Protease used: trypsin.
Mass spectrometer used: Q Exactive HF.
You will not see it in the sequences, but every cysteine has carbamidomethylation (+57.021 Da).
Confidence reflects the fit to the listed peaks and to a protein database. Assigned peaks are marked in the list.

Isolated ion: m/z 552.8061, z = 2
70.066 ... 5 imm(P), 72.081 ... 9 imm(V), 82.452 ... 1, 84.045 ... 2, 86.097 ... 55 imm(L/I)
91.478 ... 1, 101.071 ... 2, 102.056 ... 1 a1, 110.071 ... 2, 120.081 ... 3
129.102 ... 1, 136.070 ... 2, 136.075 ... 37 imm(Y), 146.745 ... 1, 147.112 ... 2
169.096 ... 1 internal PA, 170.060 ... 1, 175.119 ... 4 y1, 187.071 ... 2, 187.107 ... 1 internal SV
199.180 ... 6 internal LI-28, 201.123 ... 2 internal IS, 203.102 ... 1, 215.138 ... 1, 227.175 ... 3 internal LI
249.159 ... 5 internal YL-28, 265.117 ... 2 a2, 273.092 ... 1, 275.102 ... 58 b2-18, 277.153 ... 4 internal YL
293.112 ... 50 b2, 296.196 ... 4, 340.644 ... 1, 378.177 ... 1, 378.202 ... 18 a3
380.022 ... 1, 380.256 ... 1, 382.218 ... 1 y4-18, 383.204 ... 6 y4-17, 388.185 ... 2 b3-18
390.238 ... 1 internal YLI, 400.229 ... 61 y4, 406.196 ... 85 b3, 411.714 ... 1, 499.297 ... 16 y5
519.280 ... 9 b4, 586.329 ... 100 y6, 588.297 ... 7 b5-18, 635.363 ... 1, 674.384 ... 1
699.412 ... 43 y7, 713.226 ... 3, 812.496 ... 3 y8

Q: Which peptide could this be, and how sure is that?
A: [Acetyl]-SYLISVPAGR
Estimated confidence: high, 99%
Close rivals: none

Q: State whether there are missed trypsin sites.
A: Count: 0.

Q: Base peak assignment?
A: What appears at m/z 586.329 is y6, namely the last 6 residues (SVPAGR), charge 1+.

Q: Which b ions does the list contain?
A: b2, b3 and b4.

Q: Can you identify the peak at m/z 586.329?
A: The ion y6 accounts for m/z 586.329: the last 6 residues (SVPAGR), charge 1+.